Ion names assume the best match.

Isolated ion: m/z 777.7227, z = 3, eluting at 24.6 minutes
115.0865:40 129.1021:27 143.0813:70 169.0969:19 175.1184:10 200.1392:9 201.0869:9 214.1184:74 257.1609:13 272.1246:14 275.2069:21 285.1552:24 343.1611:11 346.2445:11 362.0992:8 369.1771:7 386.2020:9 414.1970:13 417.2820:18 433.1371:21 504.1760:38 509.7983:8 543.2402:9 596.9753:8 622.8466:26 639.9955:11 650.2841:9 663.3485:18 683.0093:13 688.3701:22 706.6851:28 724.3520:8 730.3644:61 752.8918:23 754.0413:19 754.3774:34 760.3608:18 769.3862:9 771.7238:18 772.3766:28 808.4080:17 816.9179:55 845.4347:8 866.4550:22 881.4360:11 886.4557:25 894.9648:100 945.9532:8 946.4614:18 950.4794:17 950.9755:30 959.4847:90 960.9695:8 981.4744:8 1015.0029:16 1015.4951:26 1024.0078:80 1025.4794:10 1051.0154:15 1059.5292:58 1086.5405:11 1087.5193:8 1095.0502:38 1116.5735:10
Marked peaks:
m/z 175.1184: y(1) +R
m/z 509.7983: y(8)(2+)
m/z 622.8466: y(10)(2+) +PE
m/z 688.3701: y(11)(2+) +M
m/z 752.8918: y(12)(2+) +E
m/z 816.9179: y(13)(2+) +Q
m/z 866.4550: y(14)(2+) +V
m/z 894.9648: y(15)(2+) +G
m/z 959.4847: y(16)(2+) +E
m/z 1024.0078: y(17)(2+) +E
m/z 1059.5292: y(18)(2+) +A
m/z 706.6851: y(18)(3+)
m/z 1095.0502: y(19)(2+) +A
m/z 730.3644: y(19)(3+)
m/z 754.0413: y(20)(3+) +A
m/z 143.0813: b(2) +AA
m/z 214.1184: b(3) +A
m/z 285.1552: b(4) +A
m/z 414.1970: b(5) +E
m/z 543.2402: b(6) +E
m/z 808.4080: y(13)-17(2+)
m/z 886.4557: y(15)-17(2+)
m/z 950.4794: y(16)-18(2+)
m/z 950.9755: y(16)-17(2+)
m/z 1015.0029: y(17)-18(2+)
m/z 1015.4951: y(17)-17(2+)
m/z 1051.0154: y(18)-17(2+)
m/z 1086.5405: y(19)-17(2+)
m/z 115.0865: a(2)
m/z 257.1609: a(4)
m/z 386.2020: a(5)
m/z 771.7238: precursor-18(3+)
m/z 201.0869: int AE
m/z 272.1246: int AAE
m/z 343.1611: int AAAE
m/z 754.3774: y(20)(3+) M+1
Leading candidate: AAAAEEGVQEMPERVMTIRSR
Reliability: confident, 99%
Modifications: none | Calculated mass: 2330.1471 Da | Precursor error: -0.4 ppm | Cleavages seen: 13 of 20 | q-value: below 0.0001 | Protein: TonB-dependent receptor (Amuc_0336, B2UMW9) | Observed mass: 2330.146 Da

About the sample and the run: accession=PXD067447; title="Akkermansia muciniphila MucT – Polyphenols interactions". Source organism: Akkermansia muciniphila ATCC BAA-835. Protease used: trypsin. Fragmentation by HCD; spectra measured on Orbitrap Exploris 480.